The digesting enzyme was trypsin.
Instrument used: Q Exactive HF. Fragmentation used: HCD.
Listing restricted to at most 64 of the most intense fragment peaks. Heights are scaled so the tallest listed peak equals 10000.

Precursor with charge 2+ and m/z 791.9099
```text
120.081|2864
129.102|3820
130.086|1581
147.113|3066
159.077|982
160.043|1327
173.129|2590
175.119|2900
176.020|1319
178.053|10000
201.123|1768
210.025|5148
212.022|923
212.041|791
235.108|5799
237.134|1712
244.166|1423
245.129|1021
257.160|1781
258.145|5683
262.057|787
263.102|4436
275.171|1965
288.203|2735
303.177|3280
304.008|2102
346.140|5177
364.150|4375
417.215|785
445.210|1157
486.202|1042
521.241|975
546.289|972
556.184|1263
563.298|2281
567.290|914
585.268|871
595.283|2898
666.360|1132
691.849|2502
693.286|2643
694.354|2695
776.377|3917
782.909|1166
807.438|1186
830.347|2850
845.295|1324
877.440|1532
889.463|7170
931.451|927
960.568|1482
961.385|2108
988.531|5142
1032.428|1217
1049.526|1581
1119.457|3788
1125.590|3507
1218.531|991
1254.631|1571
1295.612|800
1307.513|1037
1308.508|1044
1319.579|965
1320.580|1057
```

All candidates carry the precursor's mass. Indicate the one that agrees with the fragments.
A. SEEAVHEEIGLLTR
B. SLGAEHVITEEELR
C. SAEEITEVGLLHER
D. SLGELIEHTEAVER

It is B, SLGAEHVITEEELR. Per candidate, the matched b and y ions number 1 for A, 16 for B, 2 for C and 4 for D.

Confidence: 0.99
Assignments: y1 175.12, y2 288.20, y4 546.29, y6 776.38, y7 889.46, y8 988.53, y9 1125.59, y9++ 563.30, y10 1254.63, y12++ 691.85, b2 201.12, b3 258.15, b6 595.28, b7 694.35, b8 807.44, b12 1295.61, a2 173.13, a6 567.29, a7 666.36, parent-H2O++ 782.91